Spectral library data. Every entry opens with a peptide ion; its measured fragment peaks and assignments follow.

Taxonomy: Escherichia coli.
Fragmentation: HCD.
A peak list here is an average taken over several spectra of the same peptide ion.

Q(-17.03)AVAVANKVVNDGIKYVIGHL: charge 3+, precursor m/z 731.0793
167.093 12 internal-GH-CO
195.088 9 internal-GH
205.097 8
254.149 20 a3+
268.177 10
282.145 64 b3+
308.171 13 y3-H2O+
314.183 7 internal-ANK
325.188 28 a4+
332.193 7
353.181 100 b4+
414.760 7
416.194 7
424.256 19 a5+
434.758 6
438.280 11
444.190 10
452.250 45 b5+
461.215 10
499.809 8
523.288 14 b6+
529.277 9
537.352 8
603.347 10
678.048 21
683.391 7
687.382 20
698.401 10
700.410 15
702.414 11
713.409 10
725.078 11 p-H2O+++
741.390 7
769.438 8 y14-NH3++
773.450 22
790.948 6
791.448 7
804.941 11
811.487 7
827.451 17 b16++
828.509 14
834.487 9
834.978 8 y15++
847.486 11
861.494 11 y16-H2O++
864.492 22 b9+
870.001 26
876.978 9 b17++
886.535 35
888.524 6
919.538 10
946.539 7 b10-NH3+
955.059 7
962.038 11 b19++
963.561 14 b10+
998.617 7
999.616 19
1016.569 6
1030.563 16 b20++
1192.636 16 b12+
1210.660 7 y11-H2O+
1227.681 8
1326.759 9
1362.742 15 b14+
Posterior probability: 99%

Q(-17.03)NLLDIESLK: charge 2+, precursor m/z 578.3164
84.045 5 a1+
84.081 6 imm(K-NH3)
86.097 100 imm(L/I)
110.072 11
120.081 22
127.087 2
129.102 15 y1-H2O+
130.065 4
130.086 8 y1-NH3+
136.076 13
143.118 5
147.113 16 y1+
155.082 3
159.092 14
169.097 3
171.113 4
173.129 4 internal-SL-CO
175.119 9
183.150 4
197.129 3
199.180 6 internal-LL-CO
201.124 10 internal-SL
211.145 3
215.139 5 internal-IE-CO
226.082 8 b2+
227.176 3 internal-LL
243.134 3 internal-IE
260.197 6 y2+
294.145 6
311.171 18 a3+
339.166 24 b3+
347.229 12 y3+
358.161 3 internal-DIE
407.229 6
424.257 3 a4+
427.182 5
445.192 3 internal-DIES
452.251 4 b4+
458.261 4 y4-H2O+
476.272 11 y4+
589.356 14 y5+
704.383 38 y6+
817.467 14 y7+
Posterior probability: 99%